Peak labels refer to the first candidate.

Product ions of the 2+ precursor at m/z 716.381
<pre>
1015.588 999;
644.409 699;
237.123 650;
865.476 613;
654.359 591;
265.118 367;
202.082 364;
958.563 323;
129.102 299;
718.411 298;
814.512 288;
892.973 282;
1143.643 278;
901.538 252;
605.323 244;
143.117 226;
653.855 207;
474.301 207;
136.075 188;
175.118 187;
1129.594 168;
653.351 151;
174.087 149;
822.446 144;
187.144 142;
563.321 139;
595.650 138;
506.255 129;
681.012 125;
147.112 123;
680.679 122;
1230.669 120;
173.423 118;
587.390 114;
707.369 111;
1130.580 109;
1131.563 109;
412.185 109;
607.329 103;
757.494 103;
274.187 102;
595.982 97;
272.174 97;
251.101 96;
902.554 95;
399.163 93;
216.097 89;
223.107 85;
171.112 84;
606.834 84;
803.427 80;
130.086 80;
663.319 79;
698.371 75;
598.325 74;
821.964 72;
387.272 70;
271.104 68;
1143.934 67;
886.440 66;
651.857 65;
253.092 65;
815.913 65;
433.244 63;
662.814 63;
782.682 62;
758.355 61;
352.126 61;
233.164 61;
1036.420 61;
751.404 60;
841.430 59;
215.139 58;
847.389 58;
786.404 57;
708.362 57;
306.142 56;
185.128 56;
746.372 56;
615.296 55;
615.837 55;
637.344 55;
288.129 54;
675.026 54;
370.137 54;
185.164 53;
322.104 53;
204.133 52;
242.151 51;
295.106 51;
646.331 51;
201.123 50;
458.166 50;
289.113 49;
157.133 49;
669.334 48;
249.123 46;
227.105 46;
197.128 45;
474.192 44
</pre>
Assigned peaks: 175.12 y1 | 274.19 y2 | 387.27 y3 | 474.30 y4 | 587.39 y5 | 644.41 y6 | 757.49 y7 | 814.51 y8 | 901.54 y9 | 958.56 y10 | 1015.59 y11 | 1143.64 y12 | 1230.67 y13 | 615.84 y13++ | 202.08 b2 | 289.11 b3 | 474.19 b5 | 563.32 y12-H2O++ | 606.83 y13-H2O++ | 607.33 y13-NH3++ | 271.10 b3-H2O | 399.16 b4-H2O | 174.09 a2 | 707.37 precursor-H2O++
Best candidate: NSSQGGSGIGLSIVR
Estimated probability: 0.99
Other possibilities: none
Modified residues: none
Bond coverage: 13 of 14
Precursor neutral mass: 1430.747 Da

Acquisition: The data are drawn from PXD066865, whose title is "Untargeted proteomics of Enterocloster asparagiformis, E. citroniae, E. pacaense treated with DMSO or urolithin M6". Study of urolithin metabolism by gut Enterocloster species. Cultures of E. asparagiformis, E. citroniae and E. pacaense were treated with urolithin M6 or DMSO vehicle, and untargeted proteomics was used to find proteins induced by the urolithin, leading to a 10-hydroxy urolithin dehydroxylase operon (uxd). Sample details: material: cell lysate; treatment: vehicle (DMSO); time: 4 h. Protease used: trypsin. Recorded on Orbitrap Fusion.